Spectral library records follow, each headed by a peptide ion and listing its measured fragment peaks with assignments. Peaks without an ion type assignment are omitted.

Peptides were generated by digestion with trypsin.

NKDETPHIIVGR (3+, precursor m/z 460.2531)
110.07 100 H immonium
175.12 29 y1
331.21 17 y3
444.29 66 y4
557.37 55 y5
694.45 16 y6
791.49 67 y7
1136.60 33 y10
How sure: firm

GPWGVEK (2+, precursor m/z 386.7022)
102.05 4 E immonium
147.11 23 y1
155.08 49 b2
157.10 6 internal GV
159.09 27 W immonium
201.12 2 internal VE-CO
229.12 2 internal VE
244.11 13 internal WG
256.14 7 internal PW-CO
258.15 23 y2-H2O
276.16 24 y2
284.14 6 internal PW
341.16 6 b3
343.18 8 internal WGV
375.22 9 y3
398.18 3 b4
432.25 59 y4
440.23 3 internal PWGV
472.22 8 internal WGVE
569.27 2 internal PWGVE
601.30 11 y5-NH3
618.32 100 y5
715.38 37 y6
How sure: firm

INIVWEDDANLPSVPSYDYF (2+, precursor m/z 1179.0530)
136.08 28 Y immonium
159.09 5 W immonium
228.13 23 b2
251.10 10 internal SY
327.20 6 internal NIV
329.15 15 y2
330.14 10 internal PSY-H2O
341.22 19 b3
348.16 9 internal PSY
440.29 9 b4
463.18 71 internal PSYD
546.18 5 internal WEDD
773.31 9 y6-H2O
791.32 100 y6
890.39 9 y7
1038.48 6 b9-H2O
1056.49 14 b9
1074.48 33 y9
1153.52 8 b10-NH3
1170.55 15 b10
1266.60 8 b11-NH3
1283.63 30 b11
How sure: firm

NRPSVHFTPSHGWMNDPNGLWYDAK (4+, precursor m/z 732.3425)
110.07 100 H immonium
120.08 17 F immonium
147.11 17 y1
159.09 71 W immonium
218.15 30 y2
254.12 11 b2-NH3
269.13 11 internal PNG
271.15 11 b2
333.17 13 y3
496.24 28 y4
526.31 31 a5
554.30 68 b5
682.32 41 y5
691.36 86 b6
838.44 35 b7
852.42 25 y7
921.47 11 b8-H2O
939.48 29 b8
966.47 16 y8
1063.52 44 y9
1123.57 15 b10
1260.62 13 b11
1299.63 19 b12-H2O
1317.65 76 b12
1475.73 46 a13
1503.73 26 b13
1748.81 13 b15
1845.82 14 b16-H2O
1863.84 53 b16
How sure: firm